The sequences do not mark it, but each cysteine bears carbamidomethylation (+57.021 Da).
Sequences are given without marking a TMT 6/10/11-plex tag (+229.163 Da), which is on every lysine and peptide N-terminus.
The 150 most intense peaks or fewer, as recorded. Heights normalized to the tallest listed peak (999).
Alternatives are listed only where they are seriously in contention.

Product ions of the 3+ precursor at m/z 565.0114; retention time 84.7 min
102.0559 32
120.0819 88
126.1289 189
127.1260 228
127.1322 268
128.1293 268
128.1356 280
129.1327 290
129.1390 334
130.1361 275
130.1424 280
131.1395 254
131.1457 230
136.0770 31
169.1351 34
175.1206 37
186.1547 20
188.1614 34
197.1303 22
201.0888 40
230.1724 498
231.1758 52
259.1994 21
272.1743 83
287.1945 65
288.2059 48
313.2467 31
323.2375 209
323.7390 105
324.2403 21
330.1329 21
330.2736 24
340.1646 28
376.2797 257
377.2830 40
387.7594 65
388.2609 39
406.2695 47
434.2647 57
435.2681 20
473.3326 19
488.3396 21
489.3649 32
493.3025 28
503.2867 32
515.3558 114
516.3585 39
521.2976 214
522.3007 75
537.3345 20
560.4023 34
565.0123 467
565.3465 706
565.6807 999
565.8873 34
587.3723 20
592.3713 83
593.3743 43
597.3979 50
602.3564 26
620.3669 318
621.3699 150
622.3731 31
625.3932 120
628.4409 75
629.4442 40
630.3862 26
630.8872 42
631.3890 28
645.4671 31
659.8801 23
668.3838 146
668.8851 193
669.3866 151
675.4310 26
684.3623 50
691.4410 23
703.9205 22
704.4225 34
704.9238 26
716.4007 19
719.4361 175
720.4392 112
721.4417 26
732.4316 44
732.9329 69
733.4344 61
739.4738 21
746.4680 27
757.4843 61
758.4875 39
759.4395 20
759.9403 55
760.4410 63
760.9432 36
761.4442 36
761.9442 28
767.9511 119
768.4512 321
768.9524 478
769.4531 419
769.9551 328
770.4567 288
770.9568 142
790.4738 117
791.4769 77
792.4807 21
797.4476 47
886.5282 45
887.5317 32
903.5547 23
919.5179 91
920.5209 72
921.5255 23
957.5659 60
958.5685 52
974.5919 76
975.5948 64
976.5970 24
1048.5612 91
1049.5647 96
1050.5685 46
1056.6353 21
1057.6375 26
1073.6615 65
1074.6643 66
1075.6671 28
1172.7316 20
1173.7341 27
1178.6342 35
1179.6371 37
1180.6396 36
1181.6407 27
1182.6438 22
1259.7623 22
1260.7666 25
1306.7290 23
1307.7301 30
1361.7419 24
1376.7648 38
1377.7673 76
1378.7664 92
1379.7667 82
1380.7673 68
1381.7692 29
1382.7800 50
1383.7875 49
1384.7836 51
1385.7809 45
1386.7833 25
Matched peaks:
y1 +K	376.2797
y3 +IR	645.4671
y3^2	323.2375
y4^2 +E	387.7594
y5 +E	903.5547
y6 +A	974.5919
y7 +V	1073.6615
y7^2	537.3345
y8 +V	1172.7316
y9 +S	1259.7623
y9^2	630.3862
y10^2 +F	703.9205
b1 +G	287.1945
b2 +F	434.2647
b3 +S	521.2976
b4 +V	620.3669
b5 +V	719.4361
b6 +A	790.4738
b7 +E	919.5179
b8 +E	1048.5612
y2-NH3	515.3558
y3-NH3	628.4409
y4-NH3	757.4843
y5-NH3	886.5282
y6-NH3	957.5659
y7-NH3	1056.6353
b3-H2O	503.2867
b4-H2O	602.3564
a1	259.1994
a2	406.2695
a3	493.3025
a4	592.3713
a5	691.4410
p^3	565.0123
internal AEE	330.1329
imm(E)	102.0559
imm(F)	120.0819
whole tag	230.1724
reporter ion	126.1289
reporter ion	127.1260
reporter ion	127.1322
reporter ion	128.1293
reporter ion	128.1356
reporter ion	129.1327
reporter ion	129.1390
reporter ion	130.1361
reporter ion	130.1424
reporter ion	131.1395
reporter ion	131.1457
whole tag 13C	231.1758
y3^2 13C	323.7390
y3^2 13C2	324.2403
y1 13C	377.2830
y4^2 13C	388.2609
b2 13C	435.2681
y2-NH3 13C	516.3585
b3 13C	522.3007
p^3 13C	565.3465
p^3 13C2	565.6807
a4 13C	593.3743
b4 13C	621.3699
b4 13C2	622.3731
y3-NH3 13C	629.4442
y10^2 13C	704.4225
y10^2 13C2	704.9238
b5 13C	720.4392
b5 13C2	721.4417
y4-NH3 13C	758.4875
b6 13C	791.4769
b6 13C2	792.4807
y5-NH3 13C	887.5317
b7 13C	920.5209
b7 13C2	921.5255
y6-NH3 13C	958.5685
y6 13C	975.5948
y6 13C2	976.5970
b8 13C	1049.5647
b8 13C2	1050.5685
y7-NH3 13C	1057.6375
y7 13C	1074.6643
y7 13C2	1075.6671
y8 13C	1173.7341
y9 13C	1260.7666
Possible identities:
#1 GFSVVAEEIRK - 99%
PTMs: only the fixed ones; Chemical formula: C71[13C]8H131N17[15N]2O21; Theoretical neutral mass: 1691.9976 Da; Precursor error: +8.7 ppm; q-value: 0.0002; Protein: Methyl-accepting chemotaxis sensory transducer (Dhaf_4543, B8FWP6); Taxon: Desulfitobacterium hafniense; Neutral mass: 1692.012 Da

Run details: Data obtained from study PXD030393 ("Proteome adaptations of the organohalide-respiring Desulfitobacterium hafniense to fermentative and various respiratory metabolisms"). Sample species: Desulfitobacterium hafniense DCB-2. Experimental condition: strain: DCB-2; material: cells; extract: OFF-Gel peptide fraction; fraction: 07. Protease for the digest: trypsin. Mass spectrometer Orbitrap Fusion Lumos, fragmentation HCD.